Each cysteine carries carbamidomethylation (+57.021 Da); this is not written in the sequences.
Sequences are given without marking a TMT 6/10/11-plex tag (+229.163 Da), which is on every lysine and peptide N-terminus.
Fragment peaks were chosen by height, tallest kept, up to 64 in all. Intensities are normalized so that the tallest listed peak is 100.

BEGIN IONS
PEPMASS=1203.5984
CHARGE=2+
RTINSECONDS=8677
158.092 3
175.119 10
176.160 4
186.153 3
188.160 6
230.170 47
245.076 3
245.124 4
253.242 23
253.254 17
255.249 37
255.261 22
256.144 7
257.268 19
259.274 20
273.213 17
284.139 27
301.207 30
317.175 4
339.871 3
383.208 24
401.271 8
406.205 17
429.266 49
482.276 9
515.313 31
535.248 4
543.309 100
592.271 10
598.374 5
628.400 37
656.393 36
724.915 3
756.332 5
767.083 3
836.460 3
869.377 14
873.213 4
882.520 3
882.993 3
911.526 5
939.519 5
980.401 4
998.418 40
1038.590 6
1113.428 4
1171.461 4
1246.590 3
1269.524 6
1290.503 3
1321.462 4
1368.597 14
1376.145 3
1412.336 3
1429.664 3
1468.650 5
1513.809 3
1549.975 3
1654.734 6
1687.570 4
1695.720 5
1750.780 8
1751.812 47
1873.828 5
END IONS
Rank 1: AQNLPWVVVGDENYGEGSSR (high, 99%)
Chemical formula: C102[13C]4H161N28[15N]O35; Theoretical neutral mass: 2405.1814 Da; Precursor mass error: +0.3 ppm; From protein: Aconitate hydratase, mitochondrial (MGAL_10B008954, A0A8B6CGZ3)
Annotated peaks:
y1-NH3 158.092
y1 175.119
whole tag 230.170
int DE 245.076
y2-NH3 245.124
int PW-CO 256.144
a1 273.213
int PW 284.139
b1 301.207
int PWV 383.208
a2 401.271
y4 406.205
b2 429.266
int PWVV 482.276
a3 515.313
y5 535.248
b3 543.309
y6 592.271
a4 628.400
b4 656.393
y8 869.377
a6 911.526
b6 939.519
y9-H2O 980.401
y9 998.418
b7 1038.590
y10 1113.428
y12 1269.524
y13 1368.597
y16 1750.780

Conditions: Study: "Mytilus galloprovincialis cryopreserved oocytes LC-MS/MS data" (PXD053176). Organism of origin: Mytilus galloprovincialis. Conditions of this sample: material: oocytes; multiplexed conditions: seawater control, DMSO 1.5 M, ethylene glycol 1.5 M, each cryoprotectant with flash freezing or monitored slow freezing; fraction: 4. The proteins underwent trypsin digestion. Instrument of acquisition: LTQ Orbitrap Elite.